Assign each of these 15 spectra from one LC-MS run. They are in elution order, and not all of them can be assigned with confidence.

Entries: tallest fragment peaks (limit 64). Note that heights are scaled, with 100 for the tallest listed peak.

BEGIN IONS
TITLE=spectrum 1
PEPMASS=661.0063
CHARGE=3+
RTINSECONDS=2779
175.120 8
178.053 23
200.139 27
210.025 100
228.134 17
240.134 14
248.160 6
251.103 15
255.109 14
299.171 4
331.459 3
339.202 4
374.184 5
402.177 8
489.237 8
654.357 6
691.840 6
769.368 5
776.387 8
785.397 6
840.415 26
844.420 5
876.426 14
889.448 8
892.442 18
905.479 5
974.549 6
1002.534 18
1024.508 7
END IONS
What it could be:
  NLASRPYSLHAN[Deamidated]GVSYTK at M+2: good, 85%
Mods: deamidation on N12
Measured neutral mass: 1979.997 Da (M+2 peak)
Order taken from the database: N1-L2, S4-S8, N12-G13, V14-Y16, T17-K18
Fragment assignments: y2 248.160, y7 769.368, y8 840.415, y9 2+ 489.237, y16 2+ 876.426, b2 228.134, b3 299.171, b8 889.448, b9 1002.534, b13 2+ 691.840, b7-NH3 785.397, b15-NH3 2+ 776.387, a2 200.139, YS internal 251.103

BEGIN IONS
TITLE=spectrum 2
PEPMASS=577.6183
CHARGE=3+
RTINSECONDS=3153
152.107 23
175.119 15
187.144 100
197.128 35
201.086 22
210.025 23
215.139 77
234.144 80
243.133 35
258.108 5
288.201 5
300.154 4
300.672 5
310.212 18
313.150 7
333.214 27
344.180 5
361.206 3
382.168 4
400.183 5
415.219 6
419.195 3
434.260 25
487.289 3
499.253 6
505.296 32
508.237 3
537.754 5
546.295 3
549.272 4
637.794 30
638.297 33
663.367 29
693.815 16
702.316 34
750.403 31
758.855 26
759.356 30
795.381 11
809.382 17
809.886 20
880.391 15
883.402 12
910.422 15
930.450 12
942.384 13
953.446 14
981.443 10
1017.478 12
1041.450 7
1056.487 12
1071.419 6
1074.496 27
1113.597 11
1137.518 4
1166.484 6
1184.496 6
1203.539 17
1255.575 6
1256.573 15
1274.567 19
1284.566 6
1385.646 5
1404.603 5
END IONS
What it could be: unidentified
Measured neutral mass: 1729.833 Da

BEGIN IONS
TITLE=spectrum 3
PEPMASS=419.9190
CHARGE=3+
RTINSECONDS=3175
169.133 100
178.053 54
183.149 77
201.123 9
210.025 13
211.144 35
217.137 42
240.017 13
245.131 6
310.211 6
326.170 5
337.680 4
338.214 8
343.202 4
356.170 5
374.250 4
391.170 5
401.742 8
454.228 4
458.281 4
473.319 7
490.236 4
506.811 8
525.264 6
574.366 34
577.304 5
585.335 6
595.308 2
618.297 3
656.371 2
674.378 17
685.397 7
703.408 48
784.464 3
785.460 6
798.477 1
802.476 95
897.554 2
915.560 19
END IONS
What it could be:
  LMPIVETVRAK at M+1: firm, 99%
Mods: none
Measured neutral mass: 1256.735 Da (M+1 peak)
Order taken from the database: L1-M2, R9-K11
Fragment assignments: y3 374.250, y4 473.319, y5 574.366, y6 703.408, y7 802.476, y7 2+ 401.742, y8 915.560, y8 2+ 458.281, y9 2+ 506.811, b2 245.131, y2-NH3 201.123, y6-H2O 685.397, y6-H2O 2+ 343.202, y7-H2O 784.464, y8-H2O 897.554, a2 217.137, PI-CO internal 183.149, PI internal 211.144, PIV internal 310.211

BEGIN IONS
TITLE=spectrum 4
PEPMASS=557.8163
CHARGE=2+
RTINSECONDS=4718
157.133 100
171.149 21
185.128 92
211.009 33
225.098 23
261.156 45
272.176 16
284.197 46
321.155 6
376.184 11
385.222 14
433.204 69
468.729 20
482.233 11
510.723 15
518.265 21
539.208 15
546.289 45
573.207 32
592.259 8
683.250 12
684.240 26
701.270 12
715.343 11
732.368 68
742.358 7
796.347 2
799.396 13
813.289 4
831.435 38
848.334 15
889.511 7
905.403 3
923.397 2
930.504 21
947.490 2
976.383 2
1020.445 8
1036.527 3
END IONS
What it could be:
  AIVVWIGDNK: firm, 99%
Mods: none
Measured neutral mass: 1113.618 Da
Specificity: one end was not made by the enzyme
Order taken from the database: A1-I2, N9-K10
Fragment assignments: y2 261.156, y3 376.184, y4 433.204, y5 546.289, y6 732.368, y7 831.435, y8 930.504, b2 185.128, b3 284.197, y6-NH3 715.343, a2 157.133, VVW internal 385.222

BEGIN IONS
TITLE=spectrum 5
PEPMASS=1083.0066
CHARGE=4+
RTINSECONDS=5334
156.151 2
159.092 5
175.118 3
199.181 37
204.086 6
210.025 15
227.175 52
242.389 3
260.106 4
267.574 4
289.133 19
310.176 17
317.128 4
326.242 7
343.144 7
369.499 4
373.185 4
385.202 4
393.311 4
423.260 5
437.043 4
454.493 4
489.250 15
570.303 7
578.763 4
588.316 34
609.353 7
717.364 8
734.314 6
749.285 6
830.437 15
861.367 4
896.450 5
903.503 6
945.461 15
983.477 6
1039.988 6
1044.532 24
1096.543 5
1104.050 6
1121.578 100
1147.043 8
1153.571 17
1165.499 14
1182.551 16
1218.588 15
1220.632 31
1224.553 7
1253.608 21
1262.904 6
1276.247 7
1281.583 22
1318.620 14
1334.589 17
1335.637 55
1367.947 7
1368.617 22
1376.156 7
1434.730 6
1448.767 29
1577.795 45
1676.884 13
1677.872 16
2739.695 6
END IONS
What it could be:
  LLVC[Carbamidomethyl]GDGGGREYNWNMAAAN[Deamidated]VAC[Carbamidomethyl]HDKNSLGAEEASSVLYK at M+1: tentative, 40%
  LLVC[Carbamidomethyl]GDGGGREYNWNMAAANVAC[Carbamidomethyl]HDKNSLGAEEASSVLYK at M+2: tentative, 40%
  LLVC[Carbamidomethyl]GDGGGREYNWN[Deamidated]MAAANVAC[Carbamidomethyl]HDKNSLGAEEASSVLYK at M+1: speculative, 5%
Either deamidation, or the instrument picked a heavier isotope.
Measured neutral mass: 4327.997 Da (M+1 peak)
Fragment assignments under the best match: y2 310.176, y3 423.260, y5 609.353, y10 1096.543, y11 1153.571, y19 2+ 1039.988, y21 2+ 1147.043, y22 2+ 1182.551, y24 2+ 1253.608, y26 2+ 1376.156, y36 3+ 1281.583, y38 3+ 1367.947, b2 227.175, b3 326.242, y15-H2O 1577.795, a2 199.181, VC[Carbamidomethyl]G internal 317.128, imm W 159.092

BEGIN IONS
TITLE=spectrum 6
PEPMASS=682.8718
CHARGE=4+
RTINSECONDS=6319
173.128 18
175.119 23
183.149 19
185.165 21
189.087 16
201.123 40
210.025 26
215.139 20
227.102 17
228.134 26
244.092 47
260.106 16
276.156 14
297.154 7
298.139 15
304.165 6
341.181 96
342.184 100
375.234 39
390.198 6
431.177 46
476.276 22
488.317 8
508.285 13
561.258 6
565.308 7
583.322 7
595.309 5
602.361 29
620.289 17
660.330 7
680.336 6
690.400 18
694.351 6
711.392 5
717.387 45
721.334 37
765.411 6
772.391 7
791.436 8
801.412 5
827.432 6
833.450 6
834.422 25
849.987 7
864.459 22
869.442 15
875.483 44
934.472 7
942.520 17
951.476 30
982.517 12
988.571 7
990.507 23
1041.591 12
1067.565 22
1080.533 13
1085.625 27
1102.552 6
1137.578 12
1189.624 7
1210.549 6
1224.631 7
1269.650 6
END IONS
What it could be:
  DQMQVVAGSLTLGKDVPIGQTITVEK at M+1: good, 90%
Mods: none
Measured neutral mass: 2727.458 Da (M+1 peak)
Order taken from the database: D1-Q2, M3-L10, T11-D15, G19-Q20, T21-I22, T23-V24, E25-K26
Fragment assignments: y2 276.156, y4 476.276, y6 690.400, y8 875.483, y9 988.571, y10 1085.625, y16 2+ 849.987, b2 244.092, b15 2+ 772.391

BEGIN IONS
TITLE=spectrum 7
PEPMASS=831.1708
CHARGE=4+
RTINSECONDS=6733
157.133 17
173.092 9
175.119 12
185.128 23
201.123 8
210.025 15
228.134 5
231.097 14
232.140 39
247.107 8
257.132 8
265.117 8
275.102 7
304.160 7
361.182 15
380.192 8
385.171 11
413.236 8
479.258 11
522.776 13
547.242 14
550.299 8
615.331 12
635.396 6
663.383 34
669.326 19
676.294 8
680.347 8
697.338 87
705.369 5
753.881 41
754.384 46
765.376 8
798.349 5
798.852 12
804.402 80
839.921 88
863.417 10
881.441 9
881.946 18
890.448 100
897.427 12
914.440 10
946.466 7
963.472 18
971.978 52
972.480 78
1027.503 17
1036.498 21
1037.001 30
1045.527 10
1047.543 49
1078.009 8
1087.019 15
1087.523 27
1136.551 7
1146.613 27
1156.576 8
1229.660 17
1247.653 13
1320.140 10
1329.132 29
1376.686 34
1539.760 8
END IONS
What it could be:
  LAVELHPTGEVTEYTATIGYEIVREGEEGR at M+3: firm, 99%
Mods: none
Measured neutral mass: 3320.654 Da (M+3 peak)
Order taken from the database: L1-A2, V3-E4, L5-H6, P7-E10, G19-E21, I22-R24, G26-E27
Fragment assignments: y1 175.119, y2 232.140, y3 361.182, y5 547.242, y6 676.294, y9 2+ 522.776, y12 2+ 697.338, y13 2+ 753.881, y14 2+ 804.402, y15 2+ 839.921, y16 2+ 890.448, y17 2+ 971.978, y18 2+ 1036.498, y19 2+ 1087.019, y20 2+ 1136.551, b2 185.128, b4 413.236, b6 663.383, b10 1047.543, b11 1146.613, b12 1247.653, b13 1376.686, b14 1539.760, y5-H2O 2+ 265.117, y8-NH3 914.440, y9-NH3 1027.503, y16-H2O 2+ 881.441, y17-NH3 2+ 963.472, y19-H2O 2+ 1078.009, y24-NH3 2+ 1320.140, b12-H2O 1229.660, b12-H2O 2+ 615.331, a2 157.133, TA internal 173.092, VT internal 201.123, TE internal 231.097, ELH internal 380.192, PTGE internal 385.171, VELH internal 479.258, y13 2+ isotope 754.384, y16-H2O 2+ isotope 881.946, y17 2+ isotope 972.480, y18 2+ isotope 1037.001, y19 2+ isotope 1087.523

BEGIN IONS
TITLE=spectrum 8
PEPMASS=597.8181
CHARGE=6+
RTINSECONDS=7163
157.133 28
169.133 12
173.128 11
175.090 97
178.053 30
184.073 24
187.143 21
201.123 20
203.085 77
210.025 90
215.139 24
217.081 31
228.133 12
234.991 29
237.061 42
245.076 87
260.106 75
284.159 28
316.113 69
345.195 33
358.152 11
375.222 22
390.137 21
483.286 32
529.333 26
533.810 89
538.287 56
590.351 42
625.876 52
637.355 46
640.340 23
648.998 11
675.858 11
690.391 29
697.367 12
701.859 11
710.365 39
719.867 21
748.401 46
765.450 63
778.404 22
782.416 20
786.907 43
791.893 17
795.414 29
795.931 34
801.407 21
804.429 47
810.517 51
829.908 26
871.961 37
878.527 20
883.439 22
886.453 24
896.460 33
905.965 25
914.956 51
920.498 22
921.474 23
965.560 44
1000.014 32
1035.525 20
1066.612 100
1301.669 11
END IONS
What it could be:
  MAGLGLYGHYVRPHVGTYLDEAITSIKVYLDK at M+2: good, 90%
Mods: none
Measured neutral mass: 3580.865 Da (M+2 peak)
Order taken from the database: M1-A2, L4-D20, L30-K32
Fragment assignments: y3 375.222, y4 538.287, y5 637.355, y6 765.450, y7 878.527, y8 965.560, y8 2+ 483.286, y9 1066.612, y9 2+ 533.810, y10 2+ 590.351, y11 2+ 625.876, y12 2+ 690.391, b2 203.085, b3 260.106, y14-NH3 2+ 795.931, b17-H2O 2+ 896.460, a2 175.090, SI-CO internal 173.128, IT-CO internal 187.143, SI internal 201.123, IT internal 215.139, DE-CO internal 217.081, GLG internal 228.133, DE internal 245.076, DEA internal 316.113, YGH internal 358.152

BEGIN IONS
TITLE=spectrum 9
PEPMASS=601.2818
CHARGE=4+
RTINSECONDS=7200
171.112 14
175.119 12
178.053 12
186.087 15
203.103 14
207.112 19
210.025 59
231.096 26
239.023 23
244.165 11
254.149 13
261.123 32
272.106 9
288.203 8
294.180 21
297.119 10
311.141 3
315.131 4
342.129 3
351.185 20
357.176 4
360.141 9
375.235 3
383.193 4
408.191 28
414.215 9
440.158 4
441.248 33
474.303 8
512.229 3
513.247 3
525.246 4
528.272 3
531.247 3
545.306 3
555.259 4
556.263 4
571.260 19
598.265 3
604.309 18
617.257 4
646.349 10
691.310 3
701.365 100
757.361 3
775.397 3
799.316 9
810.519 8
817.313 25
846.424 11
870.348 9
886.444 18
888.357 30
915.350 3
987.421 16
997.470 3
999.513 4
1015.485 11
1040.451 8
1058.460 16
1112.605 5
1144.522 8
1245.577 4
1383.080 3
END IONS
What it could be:
  C[Pyro-carbamidomethyl]KGLEMDAVAVTEEGQPYFFK: fair, 70%
Measured neutral mass: 2401.098 Da
Fragment assignments: y2 294.180, y3 441.248, y4 604.309, y5 701.365, y5 2+ 351.185, y7 886.444, y8 1015.485, y9 1144.522, y10 1245.577, b2 272.106, b7 817.313, b8 888.357, b9 987.421, b10 1058.460, y8-H2O 997.470, b7-H2O 799.316, b8-H2O 870.348, b10-H2O 1040.451, GL internal 171.112, GQ internal 186.087, TE-CO internal 203.103, TE internal 231.096, PY internal 261.123, EGQ-H2O internal 297.119, YF internal 311.141, EGQ internal 315.131, TEE-H2O internal 342.129, DAVA internal 357.176, TEE internal 360.141, PYF internal 408.191, PYFF internal 555.259

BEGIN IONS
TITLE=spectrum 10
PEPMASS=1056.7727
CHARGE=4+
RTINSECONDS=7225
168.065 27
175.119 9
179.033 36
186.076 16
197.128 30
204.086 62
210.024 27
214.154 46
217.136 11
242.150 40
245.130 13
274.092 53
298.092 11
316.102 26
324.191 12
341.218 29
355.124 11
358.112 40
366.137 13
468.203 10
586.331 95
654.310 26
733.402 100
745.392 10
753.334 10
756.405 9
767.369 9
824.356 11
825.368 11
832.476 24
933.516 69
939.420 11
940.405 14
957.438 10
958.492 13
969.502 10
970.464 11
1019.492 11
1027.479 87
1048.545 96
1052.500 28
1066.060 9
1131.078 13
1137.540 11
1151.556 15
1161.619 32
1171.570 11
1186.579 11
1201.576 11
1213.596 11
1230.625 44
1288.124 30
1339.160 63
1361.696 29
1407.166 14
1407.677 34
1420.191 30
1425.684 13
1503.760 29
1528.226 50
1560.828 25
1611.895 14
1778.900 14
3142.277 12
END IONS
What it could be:
  QLVSNENGDLVSQYTDSLESQHAFAKEAIDTVFPSNIR at M+1: fair, 80%
  QLVSNENGDLVSQ[Deamidated]YTDSLESQHAFAKEAIDTVFPSNIR: speculative, 5%
Either deamidation, or the instrument picked a heavier isotope.
Measured neutral mass: 4223.062 Da (M+1 peak)
Fragment assignments under the best match: y1 175.119, y5 586.331, y6 733.402, y7 832.476, y8 933.516, y9 1048.545, y10 1161.619, y12 1361.696, y13 2+ 745.392, y14 1560.828, y17 2+ 958.492, y19 2+ 1066.060, y22 2+ 1230.625, y23 2+ 1288.124, y25 2+ 1420.191, b2 242.150, b3 341.218, b9 957.438, b3-NH3 324.191, b6-NH3 654.310, b7-H2O 767.369, b8-NH3 825.368, b9-H2O 939.420, b9-NH3 940.405, b10-H2O 1052.500, b11-H2O 1151.556, a2 214.154, FP internal 245.130

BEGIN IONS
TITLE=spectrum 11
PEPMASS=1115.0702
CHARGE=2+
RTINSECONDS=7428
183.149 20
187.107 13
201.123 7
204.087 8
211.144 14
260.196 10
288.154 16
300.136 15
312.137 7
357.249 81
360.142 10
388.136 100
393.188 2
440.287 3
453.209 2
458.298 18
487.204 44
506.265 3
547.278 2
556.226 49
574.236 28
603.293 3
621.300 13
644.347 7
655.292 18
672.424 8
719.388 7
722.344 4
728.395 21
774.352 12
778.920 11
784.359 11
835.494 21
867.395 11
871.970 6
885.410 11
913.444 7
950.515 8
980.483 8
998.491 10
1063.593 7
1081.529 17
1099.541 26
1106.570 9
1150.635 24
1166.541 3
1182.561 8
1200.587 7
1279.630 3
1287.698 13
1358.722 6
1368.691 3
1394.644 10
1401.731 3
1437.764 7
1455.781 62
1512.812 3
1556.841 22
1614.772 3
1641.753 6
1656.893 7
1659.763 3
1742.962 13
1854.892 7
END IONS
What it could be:
  C[Pyro-carbamidomethyl]IMVSVTPAHSLDYTLTPLK: fair, 70%
Measured neutral mass: 2228.126 Da
Fragment assignments: y2 260.196, y3 357.249, y4 458.298, y6 672.424, y7 835.494, y8 950.515, y9 1063.593, y10 1150.635, y11 1287.698, y11 2+ 644.347, y12 1358.722, y13 1455.781, y13 2+ 728.395, y14 1556.841, y14 2+ 778.920, y16 2+ 871.970, b3 388.136, b4 487.204, b5 574.236, b7 774.352, b11 1166.541, b12 1279.630, b13 1394.644, y4-H2O 440.287, y13-H2O 1437.764, y13-H2O 2+ 719.388, b5-H2O 556.226, b6-H2O 655.292, b17-H2O 1854.892, a3 360.142, PL-CO internal 183.149, VS internal 187.107, VT internal 201.123, PL internal 211.144, SVT internal 288.154, PAHS internal 393.188, HSLD internal 453.209, PAHSLD internal 621.300

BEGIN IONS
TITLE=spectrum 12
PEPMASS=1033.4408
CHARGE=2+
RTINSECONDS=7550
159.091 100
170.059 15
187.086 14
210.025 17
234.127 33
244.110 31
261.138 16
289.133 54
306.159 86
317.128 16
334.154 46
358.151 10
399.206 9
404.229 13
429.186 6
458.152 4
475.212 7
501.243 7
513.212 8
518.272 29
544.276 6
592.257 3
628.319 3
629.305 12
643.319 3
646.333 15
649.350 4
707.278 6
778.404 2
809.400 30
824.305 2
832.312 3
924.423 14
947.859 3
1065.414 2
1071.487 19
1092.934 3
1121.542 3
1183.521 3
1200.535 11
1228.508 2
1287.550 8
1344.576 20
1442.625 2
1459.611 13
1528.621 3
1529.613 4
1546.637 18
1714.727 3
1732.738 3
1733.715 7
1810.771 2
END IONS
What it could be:
  WFWSDGSEFDYQNWAK: firm, 99%
Mods: none
Measured neutral mass: 2064.867 Da
Specificity: one end was not made by the enzyme
Order taken from the database: W1-F2, W14-K16
Fragment assignments: y3 404.229, y4 518.272, y5 646.333, y6 809.400, y7 924.423, y8 1071.487, y9 1200.535, y10 1287.550, y11 1344.576, y12 1459.611, y13 1546.637, y14 1732.738, b2 334.154, y4-NH3 501.243, y5-NH3 629.305, y9-NH3 1183.521, y9-NH3 2+ 592.257, y13-H2O 1528.621, y13-NH3 1529.613, y14-H2O 1714.727, a2 306.159, QNW internal 429.186, imm W 159.091

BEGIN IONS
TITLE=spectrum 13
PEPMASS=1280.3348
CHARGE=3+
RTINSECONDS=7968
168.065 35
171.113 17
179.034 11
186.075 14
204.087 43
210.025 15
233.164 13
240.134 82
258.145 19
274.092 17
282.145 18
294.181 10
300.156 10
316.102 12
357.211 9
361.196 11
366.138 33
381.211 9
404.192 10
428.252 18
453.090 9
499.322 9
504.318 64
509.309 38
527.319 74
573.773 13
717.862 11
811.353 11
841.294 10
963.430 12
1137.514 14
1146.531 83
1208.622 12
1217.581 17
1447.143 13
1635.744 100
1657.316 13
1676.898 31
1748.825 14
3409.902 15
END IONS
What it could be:
  AVEKVPVLLGVTNHEFGWILPSSFAPPGWSEGFNR at M+1: tentative, 55%
Measured neutral mass: 3837.983 Da (M+1 peak)
Fragment assignments: y10 1146.531, y10 2+ 573.773, y11 1217.581, y15 1635.744, y16 1748.825, b2 171.113, b3 300.156, b4 428.252, b5 527.319, b3-H2O 282.145, b5-H2O 509.309, a5 499.322, EK-H2O internal 240.134, EK internal 258.145, VEK internal 357.211

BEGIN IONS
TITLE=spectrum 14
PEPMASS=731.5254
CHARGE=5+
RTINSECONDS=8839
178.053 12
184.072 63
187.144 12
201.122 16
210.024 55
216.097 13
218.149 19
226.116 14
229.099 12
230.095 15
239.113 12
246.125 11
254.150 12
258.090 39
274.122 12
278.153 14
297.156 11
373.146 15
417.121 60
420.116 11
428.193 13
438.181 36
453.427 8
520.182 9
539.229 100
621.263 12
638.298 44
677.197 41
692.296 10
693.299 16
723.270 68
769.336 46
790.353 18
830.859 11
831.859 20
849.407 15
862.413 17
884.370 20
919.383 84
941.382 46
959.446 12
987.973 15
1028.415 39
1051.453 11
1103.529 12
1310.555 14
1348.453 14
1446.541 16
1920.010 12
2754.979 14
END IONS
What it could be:
  MPQASFQEMAGMVDKIVATVAPC[Carbamidomethyl]C[Carbamidomethyl]SGDMVTC[Carbamidomethyl]MK at M+3: good, 90%
Mods: carbamidomethylation on C23, carbamidomethylation on C24 and carbamidomethylation on C31
Measured neutral mass: 3652.591 Da (M+3 peak)
Order taken from the database: M1-P2, Q3-A4, S5-Q7, M9-A21, M32-K33
Fragment assignments: y2 278.153, y3 438.181, y4 539.229, y5 638.298, y6 769.336, y7 884.370, y8 941.382, y9 1028.415, y11 1348.453, y12 2+ 723.270, b2 229.099, b4 428.193, b7 790.353, b8 919.383, b21 2+ 1103.529, y5-NH3 621.263, b18-NH3 2+ 959.446, TV internal 201.122, PQ internal 226.116, PC[Carbamidomethyl]-CO internal 230.095, PC[Carbamidomethyl] internal 258.090, PQA internal 297.156, C[Carbamidomethyl]SGD internal 420.116, PC[Carbamidomethyl]C[Carbamidomethyl]SGD internal 677.197

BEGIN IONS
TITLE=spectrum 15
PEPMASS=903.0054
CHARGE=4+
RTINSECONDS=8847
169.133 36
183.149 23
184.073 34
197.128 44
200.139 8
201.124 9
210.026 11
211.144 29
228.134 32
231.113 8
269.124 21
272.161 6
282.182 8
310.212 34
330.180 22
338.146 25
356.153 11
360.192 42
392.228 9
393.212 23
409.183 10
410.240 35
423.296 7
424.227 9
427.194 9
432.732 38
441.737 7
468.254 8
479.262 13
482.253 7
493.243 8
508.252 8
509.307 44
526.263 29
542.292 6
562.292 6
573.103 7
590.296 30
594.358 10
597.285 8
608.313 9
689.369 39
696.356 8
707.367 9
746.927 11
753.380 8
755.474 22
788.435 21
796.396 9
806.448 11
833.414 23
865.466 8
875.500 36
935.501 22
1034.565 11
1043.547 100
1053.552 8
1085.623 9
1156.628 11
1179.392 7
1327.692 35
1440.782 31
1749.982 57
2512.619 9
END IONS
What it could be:
  QVVTVPGNSAVPVYFTVVPLVIGNIPIHVDAYTK at M+2: good, 85%
Mods: none
Measured neutral mass: 3607.992 Da (M+2 peak)
Order taken from the database: Q1-V2, V3-V18, P19-V21, P26-I27, A31-K34
Fragment assignments: y4 482.253, y5 597.285, y6 696.356, y7 833.414, y9 1043.547, y10 1156.628, y11 3+ 424.227, y12 1327.692, y13 1440.782, y16 1749.982, y16 2+ 875.500, b2 228.134, y3-H2O 393.212, b4-H2O 410.240, b5-H2O 509.307, b10-H2O 935.501, b11-H2O 1034.565, a2 200.139, PGN internal 269.124, VPL internal 310.212, PGNS internal 356.153, PVY internal 360.192, PLVI internal 423.296, PGNSA internal 427.194, PGNSAV internal 526.263, PLVIGN internal 594.358

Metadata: The specimen is from Salmo salar. The sample: material: blood plasma. Enzyme: trypsin. Instrument: Q Exactive.